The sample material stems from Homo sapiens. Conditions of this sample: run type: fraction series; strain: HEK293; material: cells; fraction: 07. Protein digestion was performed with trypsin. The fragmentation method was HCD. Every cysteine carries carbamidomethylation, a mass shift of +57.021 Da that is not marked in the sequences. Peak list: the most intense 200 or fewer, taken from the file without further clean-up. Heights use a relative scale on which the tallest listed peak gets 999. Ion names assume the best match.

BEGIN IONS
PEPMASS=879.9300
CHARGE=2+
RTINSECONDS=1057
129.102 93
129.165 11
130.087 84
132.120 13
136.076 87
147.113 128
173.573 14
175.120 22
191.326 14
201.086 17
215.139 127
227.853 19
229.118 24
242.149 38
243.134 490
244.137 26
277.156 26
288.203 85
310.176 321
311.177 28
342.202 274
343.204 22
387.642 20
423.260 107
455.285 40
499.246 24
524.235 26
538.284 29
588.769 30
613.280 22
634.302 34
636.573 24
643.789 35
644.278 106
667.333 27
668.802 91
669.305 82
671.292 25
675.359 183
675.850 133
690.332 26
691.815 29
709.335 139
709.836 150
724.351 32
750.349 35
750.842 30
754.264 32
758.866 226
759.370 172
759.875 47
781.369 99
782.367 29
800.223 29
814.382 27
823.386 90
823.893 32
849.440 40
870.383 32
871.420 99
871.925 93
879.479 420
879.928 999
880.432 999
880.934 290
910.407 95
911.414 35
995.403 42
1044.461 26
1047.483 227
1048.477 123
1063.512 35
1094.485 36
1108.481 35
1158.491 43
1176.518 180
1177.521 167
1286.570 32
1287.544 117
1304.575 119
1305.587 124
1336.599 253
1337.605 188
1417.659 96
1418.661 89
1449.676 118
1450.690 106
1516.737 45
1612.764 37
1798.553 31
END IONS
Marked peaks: y1 +K 147.113 | y2 +Y 310.176 | y3 +I 423.260 | y4 +D 538.284 | y5 +E 667.333 | y6 +N 781.369 | y7 +E 910.407 | y8 +H 1047.483 | y8++ 524.235 | y9 +Q[Deamidated] 1176.518 | y9++ 588.769 | y10 +Q 1304.575 | y11 +L 1417.659 | y11++ 709.335 | y12 +V 1516.737 | y12++ 758.866 | y13++ +E 823.386 | b2 +IE 243.134 | b3 +V 342.202 | b4 +L 455.285 | b7 +QQ[Deamidated]H 849.440 | b11 1336.599 | b11++ 668.802 | b12 +I 1449.676 | b13 +Y 1612.764 | y1-H2O 129.102 | y1-NH3 130.087 | y9-H2O 1158.491 | y10-H2O 1286.570 | y10-NH3 1287.544 | y10-H2O++ 643.789 | y10-NH3++ 644.278 | y12-NH3++ 750.349 | y13-H2O++ 814.382 | a2 215.139 | prec-NH3++ 871.420 | prec++ 879.928 | int(EV) 229.118 | int(LQ) 242.149 | int(IY) 277.156 | immonium Y 136.076 | b2 isotope 244.137 | y2 isotope 311.177 | b3 isotope 343.204 | b11++ isotope 669.305 | y11++ isotope 709.836 | y12++ isotope 759.370 | y12++ 2nd isotope 759.875 | y6 isotope 782.367 | y13++ isotope 823.893 | prec-NH3++ isotope 871.925 | prec++ isotope 880.432 | prec++ 2nd isotope 880.934 | y7 isotope 911.414 | y9 isotope 1177.521 | y10 isotope 1305.587 | b11 isotope 1337.605 | y11 isotope 1418.661 | b12 isotope 1450.690
Candidates:
1. IEVLQQ[Deamidated]HENEDIYK	0.99
Modifications: deamidation on Q6; Formula: C77H119N19O28; Error: -1.0 ppm; Matched intensity: 83%; From protein: Importin subunit alpha-4 (KPNA3, O00505); Position in protein: 462-475; Species: Homo sapiens; Observed mass: 1757.845 Da; Order taken from the database: none